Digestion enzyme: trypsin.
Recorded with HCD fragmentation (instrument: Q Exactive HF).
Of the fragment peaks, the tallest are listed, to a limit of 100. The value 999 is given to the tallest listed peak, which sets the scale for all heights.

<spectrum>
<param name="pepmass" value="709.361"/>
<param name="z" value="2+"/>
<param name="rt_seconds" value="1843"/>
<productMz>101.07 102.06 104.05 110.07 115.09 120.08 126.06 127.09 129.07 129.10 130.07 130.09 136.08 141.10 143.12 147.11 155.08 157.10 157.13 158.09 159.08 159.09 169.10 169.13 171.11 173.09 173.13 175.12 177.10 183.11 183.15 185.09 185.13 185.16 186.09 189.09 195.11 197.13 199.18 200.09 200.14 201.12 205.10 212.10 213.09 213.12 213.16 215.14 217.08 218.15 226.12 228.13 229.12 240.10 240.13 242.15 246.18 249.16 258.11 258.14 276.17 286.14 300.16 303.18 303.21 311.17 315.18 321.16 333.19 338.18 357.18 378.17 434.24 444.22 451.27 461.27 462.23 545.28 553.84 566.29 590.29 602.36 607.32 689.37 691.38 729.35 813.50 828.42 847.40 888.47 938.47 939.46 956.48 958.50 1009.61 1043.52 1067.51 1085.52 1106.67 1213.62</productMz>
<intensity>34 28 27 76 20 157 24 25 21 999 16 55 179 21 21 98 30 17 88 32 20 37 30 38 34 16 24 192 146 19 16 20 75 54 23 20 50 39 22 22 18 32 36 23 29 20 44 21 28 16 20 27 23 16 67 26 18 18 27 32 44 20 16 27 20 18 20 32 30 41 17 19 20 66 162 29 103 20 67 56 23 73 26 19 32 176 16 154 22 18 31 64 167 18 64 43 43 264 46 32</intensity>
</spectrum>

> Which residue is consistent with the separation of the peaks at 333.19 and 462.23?
That is a gap of 129.04, so it matches glutamate (E) (residue mass 129.04).

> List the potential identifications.
GFKEQVYDIYR
Estimated confidence: 0.99

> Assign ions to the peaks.
- 101.07: Q immonium
- 102.06: E immonium
- 120.08: F immonium
- 136.08: Y immonium
- 158.09: y1-NH3
- 175.12: y1
- 177.10: a2
- 200.14: internal-QV-CO
- 201.12: internal-DI-CO
- 205.10: b2
- 228.13: internal-QV
- 229.12: internal-DI
- 240.10: internal-EQ-H2O
- 258.11: internal-EQ
- 276.17: internal-FK
- 315.18: b3-H2O
- 321.16: y2-NH3
- 333.19: b3
- 338.18: y2
- 357.18: internal-EQV
- 378.17: internal-VYD
- 434.24: y3-NH3
- 444.22: b4-H2O
- 451.27: y3
- 462.23: b4
- 566.29: y4
- 590.29: b5
- 607.32: y9²⁺
- 689.37: b6
- 729.35: y5
- 828.42: y6
- 938.47: y7-H2O
- 939.46: y7-NH3
- 956.48: y7
- 1067.51: y8-H2O
- 1085.52: y8
- 1213.62: y9